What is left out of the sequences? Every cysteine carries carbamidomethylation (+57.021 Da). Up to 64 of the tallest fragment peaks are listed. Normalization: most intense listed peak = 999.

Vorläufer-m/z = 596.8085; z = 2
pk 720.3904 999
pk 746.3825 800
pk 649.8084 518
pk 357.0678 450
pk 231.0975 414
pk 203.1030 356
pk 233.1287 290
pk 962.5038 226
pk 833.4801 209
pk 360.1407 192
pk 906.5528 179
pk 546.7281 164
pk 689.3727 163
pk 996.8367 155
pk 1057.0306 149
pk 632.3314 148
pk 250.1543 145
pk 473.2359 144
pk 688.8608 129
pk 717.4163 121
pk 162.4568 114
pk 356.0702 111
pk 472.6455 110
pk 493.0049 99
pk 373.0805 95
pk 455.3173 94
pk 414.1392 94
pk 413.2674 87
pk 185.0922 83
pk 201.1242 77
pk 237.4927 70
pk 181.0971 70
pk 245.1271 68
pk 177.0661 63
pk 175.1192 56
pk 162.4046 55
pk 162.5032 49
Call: TEELPFLDTK, probability 90%
Theoretical neutral mass: 1191.6023 Da
Intensity explained: 35%
Backbone bonds with an ion: 3 of 9
Neutral mass: 1191.602 Da
Peaks accounted for: 203.1030 -> a2+, 231.0975 -> b2+, 360.1407 -> b3+, 473.2359 -> internal PFLD, 720.3904 -> y6+, 833.4801 -> y7+, 962.5038 -> y8+

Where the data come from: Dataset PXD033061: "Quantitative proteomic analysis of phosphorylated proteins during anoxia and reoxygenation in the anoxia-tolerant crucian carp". The sample material stems from Carassius carassius. The sample: material: brain; extract: phosphopeptides (TiO2 enrichment). Enzymatic digestion was performed using trypsin. MS used: Q Exactive.